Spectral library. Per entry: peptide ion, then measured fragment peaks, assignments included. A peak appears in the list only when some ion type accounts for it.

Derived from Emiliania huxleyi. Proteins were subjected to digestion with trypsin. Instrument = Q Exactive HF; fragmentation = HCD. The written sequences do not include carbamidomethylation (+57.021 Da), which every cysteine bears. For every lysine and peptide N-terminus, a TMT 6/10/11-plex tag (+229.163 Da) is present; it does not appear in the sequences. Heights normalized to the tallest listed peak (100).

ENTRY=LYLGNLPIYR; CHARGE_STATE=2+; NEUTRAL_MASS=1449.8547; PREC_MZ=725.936
m/z | Int. | annotation
112.087 | 2 | immonium R-NH3
136.076 | 17 | immonium Y
158.093 | 7 | y1-NH3
171.113 | 2 | internal LG
172.072 | 2 | internal GN
175.119 | 22 | y1
183.149 | 12 | internal LP-CO
211.144 | 8 | internal LP
230.170 | 100 | cleaved tag
249.160 | 4 | internal YL-CO
277.155 | 2 | internal YL
285.156 | 3 | internal LGN
315.260 | 20 | a1
321.156 | 8 | y2-NH3
338.182 | 3 | y2
343.255 | 30 | b1
374.208 | 2 | internal PIY
478.323 | 4 | a2
506.318 | 17 | b2
531.293 | 7 | y4-NH3
548.320 | 7 | y4
619.402 | 6 | b3
661.404 | 2 | y5
676.423 | 6 | b4
762.471 | 3 | a5
790.467 | 18 | b5
832.468 | 5 | y7
875.556 | 3 | a6
903.551 | 9 | b6
945.553 | 4 | y8
1108.616 | 6 | y9
Match confidence: 0.99

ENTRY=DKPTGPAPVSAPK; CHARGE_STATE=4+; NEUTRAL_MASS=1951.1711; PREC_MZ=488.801
m/z | Int. | annotation
230.170 | 100 | cleaved tag
237.168 | 24 | y2 2+
266.150 | 17 | internal PAP
317.203 | 13 | a1
345.198 | 10 | b1
351.731 | 5 | b2 2+
358.265 | 3 | y1-H2O
376.276 | 47 | y1
450.781 | 5 | b4 2+
455.317 | 2 | y2-H2O
470.288 | 3 | b5-H2O 2+
473.329 | 47 | y2
479.293 | 32 | b5 2+
527.819 | 10 | b6 2+
563.338 | 40 | b7 2+
631.398 | 5 | y4
Match confidence: 0.99